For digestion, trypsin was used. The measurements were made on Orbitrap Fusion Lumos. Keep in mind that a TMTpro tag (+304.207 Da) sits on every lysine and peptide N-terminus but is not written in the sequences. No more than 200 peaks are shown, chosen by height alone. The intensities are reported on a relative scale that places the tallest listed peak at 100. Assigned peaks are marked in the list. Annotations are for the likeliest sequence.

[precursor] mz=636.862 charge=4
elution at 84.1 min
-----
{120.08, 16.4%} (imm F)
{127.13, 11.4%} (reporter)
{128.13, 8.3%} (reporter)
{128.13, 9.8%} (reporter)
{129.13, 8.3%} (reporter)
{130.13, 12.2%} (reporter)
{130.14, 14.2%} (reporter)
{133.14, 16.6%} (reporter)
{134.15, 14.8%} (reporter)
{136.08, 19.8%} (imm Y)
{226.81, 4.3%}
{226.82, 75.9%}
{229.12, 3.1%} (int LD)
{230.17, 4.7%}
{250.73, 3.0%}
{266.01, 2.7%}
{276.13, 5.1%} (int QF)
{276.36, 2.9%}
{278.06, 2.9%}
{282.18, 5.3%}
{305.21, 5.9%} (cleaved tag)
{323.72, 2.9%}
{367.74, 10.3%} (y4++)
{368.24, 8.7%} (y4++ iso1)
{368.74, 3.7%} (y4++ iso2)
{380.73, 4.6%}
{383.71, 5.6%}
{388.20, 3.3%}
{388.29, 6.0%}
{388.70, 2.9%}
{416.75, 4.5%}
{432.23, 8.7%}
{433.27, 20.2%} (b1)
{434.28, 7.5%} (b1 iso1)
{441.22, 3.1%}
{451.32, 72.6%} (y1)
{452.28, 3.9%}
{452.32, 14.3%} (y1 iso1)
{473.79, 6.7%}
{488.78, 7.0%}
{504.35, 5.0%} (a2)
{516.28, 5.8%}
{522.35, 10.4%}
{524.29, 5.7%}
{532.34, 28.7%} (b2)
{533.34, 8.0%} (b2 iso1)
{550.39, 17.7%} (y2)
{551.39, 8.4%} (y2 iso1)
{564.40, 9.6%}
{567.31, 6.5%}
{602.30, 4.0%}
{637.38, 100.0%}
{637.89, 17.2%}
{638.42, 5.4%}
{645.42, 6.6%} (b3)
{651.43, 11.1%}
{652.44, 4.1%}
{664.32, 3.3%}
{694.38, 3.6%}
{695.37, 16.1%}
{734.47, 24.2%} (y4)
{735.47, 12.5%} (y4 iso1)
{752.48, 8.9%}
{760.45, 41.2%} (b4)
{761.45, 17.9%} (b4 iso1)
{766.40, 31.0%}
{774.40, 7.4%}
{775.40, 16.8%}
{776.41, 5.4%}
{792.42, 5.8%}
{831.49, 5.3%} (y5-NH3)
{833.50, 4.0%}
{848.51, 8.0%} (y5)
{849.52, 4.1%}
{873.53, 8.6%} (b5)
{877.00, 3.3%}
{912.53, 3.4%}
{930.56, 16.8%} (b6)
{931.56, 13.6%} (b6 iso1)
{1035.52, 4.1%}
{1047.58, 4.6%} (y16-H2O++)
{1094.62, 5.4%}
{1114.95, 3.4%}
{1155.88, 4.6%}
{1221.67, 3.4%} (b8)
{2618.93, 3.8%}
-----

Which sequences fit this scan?
QVLDLGYQFQSINPSVK (99%)

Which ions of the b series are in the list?
b1, b2, b3, b4, b5, b6 and b8.

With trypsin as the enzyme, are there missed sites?
Missed cleavages: none.